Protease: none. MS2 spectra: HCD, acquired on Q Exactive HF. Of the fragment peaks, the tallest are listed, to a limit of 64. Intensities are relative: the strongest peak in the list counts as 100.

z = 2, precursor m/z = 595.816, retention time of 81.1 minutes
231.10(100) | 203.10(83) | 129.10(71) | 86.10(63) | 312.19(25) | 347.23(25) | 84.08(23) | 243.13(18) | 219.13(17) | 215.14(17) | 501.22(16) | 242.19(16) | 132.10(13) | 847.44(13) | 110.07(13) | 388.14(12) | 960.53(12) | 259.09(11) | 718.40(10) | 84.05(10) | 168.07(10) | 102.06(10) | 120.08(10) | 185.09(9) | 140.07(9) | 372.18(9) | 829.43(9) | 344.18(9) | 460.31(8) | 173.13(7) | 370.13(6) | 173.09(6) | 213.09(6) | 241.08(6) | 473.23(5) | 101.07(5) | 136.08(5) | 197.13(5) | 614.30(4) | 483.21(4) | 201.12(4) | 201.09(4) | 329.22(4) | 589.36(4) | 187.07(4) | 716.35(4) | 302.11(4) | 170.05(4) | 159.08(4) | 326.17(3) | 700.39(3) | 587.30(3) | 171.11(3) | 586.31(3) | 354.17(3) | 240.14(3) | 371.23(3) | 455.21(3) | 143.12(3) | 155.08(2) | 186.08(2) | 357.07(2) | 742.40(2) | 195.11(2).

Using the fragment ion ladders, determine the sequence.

Since the precursor at m/z 595.816 has charge 2+, its neutral mass is 1189.617 Da.

Starting from water plus a proton (19.018), the y series reads from the C-terminus:
y1 132.10: +113.08 = L/I
y2 219.13: +87.03 = S
y3 347.23: +128.10 = K
y4 460.31: +113.08 = L/I
y5 589.36: +129.05 = E
y6 718.40: +129.04 = E
y7 847.44: +129.04 = E
y8 960.53: +113.09 = L/I
Last y -> MH+ (whole peptide): 230.09 = a gap (could be E + T, or M + V, in either order)

b series, N-terminal end first, starting from the mass of a proton (1.007):
b2 231.10: +230.09 = a gap (could be E + T, or M + V, in either order)
b3 344.18: +113.08 = L/I
b4 473.23: +129.05 = E

That gives <gap 230.09>LEEELKSL; these steps do not settle the rest. Leu and Ile weigh the same, so both are written L.

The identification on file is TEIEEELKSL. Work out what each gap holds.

- TE: calculated 230.090, observed 230.09
Total: 1189.608 Da calculated, 1189.617 Da from the precursor.

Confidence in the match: 99%
Fragment assignments: 84.05 -> Imm-E-H2O, 84.08 -> Imm-K-NH3, 86.10 -> Imm-L/I, 102.06 -> Imm-E, 132.10 -> y1, 201.12 -> y2-H2O, 203.10 -> a2, 213.09 -> b2-H2O, 215.14 -> int. EI-CO, 219.13 -> y2, 231.10 -> b2, 241.08 -> int. EE-H2O, 242.19 -> int. LK, 243.13 -> int. EI, 259.09 -> int. EE, 326.17 -> b3-H2O, 329.22 -> y3-H2O, 344.18 -> b3, 347.23 -> y3, 354.17 -> int. EIE-H2O, 370.13 -> int. EEE-H2O, 371.23 -> int. ELK, 372.18 -> int. EIE, 388.14 -> int. EEE, 455.21 -> b4-H2O, 460.31 -> y4, 473.23 -> b4, 501.22 -> int. EIEE, 587.30 -> p-NH3++, 589.36 -> y5, 700.39 -> y6-H2O, 718.40 -> y6, 829.43 -> y7-H2O, 847.44 -> y7, 960.53 -> y8